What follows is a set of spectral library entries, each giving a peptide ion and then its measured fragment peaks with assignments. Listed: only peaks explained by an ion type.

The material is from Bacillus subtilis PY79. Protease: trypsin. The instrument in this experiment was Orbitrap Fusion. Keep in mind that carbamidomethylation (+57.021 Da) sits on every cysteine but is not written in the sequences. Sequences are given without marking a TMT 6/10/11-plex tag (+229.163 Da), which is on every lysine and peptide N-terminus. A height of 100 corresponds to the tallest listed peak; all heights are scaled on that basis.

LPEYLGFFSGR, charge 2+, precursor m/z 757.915
120.081   16 imm F
136.076   4 imm Y
158.093   5 y1-NH3
175.119   7 y1
199.108   4 internal PE-CO
215.115   2 y2-NH3
227.103   12 internal PE
230.171   99 whole tag
232.141   2 y2
302.147   4 y3-NH3
315.260   38 a1
319.174   2 y3
334.177   2 internal YLG
343.256   32 b1
390.167   15 internal PEY
449.216   3 y4-NH3
466.243   3 y4
503.252   3 internal PEYL
541.356   3 a3
560.273   2 internal PEYLG
569.352   8 b3
613.313   2 y5
653.308   2 y6-NH3
670.333   11 y6
704.422   3 a4
707.343   5 internal PEYLGF
732.416   14 b4
783.417   8 y7
845.500   4 b5
902.521   17 b6
946.481   23 y8
1021.594   4 a7
1049.589   5 b7
1057.510   2 y9-H2O
1075.523   8 y9
1154.568   4 y10-H2O
1155.553   6 y10-NH3
1172.576   100 y10
1514.825   29 precursor
Match probability: 0.99

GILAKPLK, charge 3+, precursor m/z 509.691
230.171   26 whole tag
287.193   3 b1
372.282   3 a2
376.277   12 y1
400.278   5 b2
489.362   5 y2
513.362   4 b3
584.399   5 b4
586.415   21 y3
913.660   5 a5
941.657   12 b5
943.673   2 y4
1014.712   6 y5
1123.800   2 a7
1127.795   5 y6
1151.796   3 b7
1240.879   2 y7
1527.065   100 precursor
Match probability: 0.99

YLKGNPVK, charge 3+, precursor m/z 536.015
230.171   35 whole tag
365.240   5 a1
376.277   17 y1
393.235   10 b1
475.346   4 y2
506.320   5 b2
572.400   23 y3
686.443   4 y4
743.465   10 y5
863.581   6 b3
920.599   5 b4
1006.650   14 a5
1034.644   36 b5
1100.724   7 y6
1103.703   2 a6
1131.698   6 b6
1202.773   7 a7
1213.809   11 y7
1230.761   8 b7
1606.036   100 precursor
Match probability: 0.99

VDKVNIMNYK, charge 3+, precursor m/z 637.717
136.075   3 imm Y
230.171   52 whole tag
301.244   5 a1
329.239   7 b1
376.277   20 y1
444.267   21 b2
539.341   13 y2
653.384   20 y3
784.425   23 y4
801.524   14 b3
872.598   14 a4
897.511   7 y5
900.596   10 b4
986.642   14 a5
1011.553   12 y6
1014.638   71 b5
1099.729   26 a6
1110.621   6 y7
1127.723   19 b6
1258.763   15 b7
1372.806   25 b8
1467.882   21 y8
1582.908   12 y9
1911.141   100 precursor
Match probability: 0.99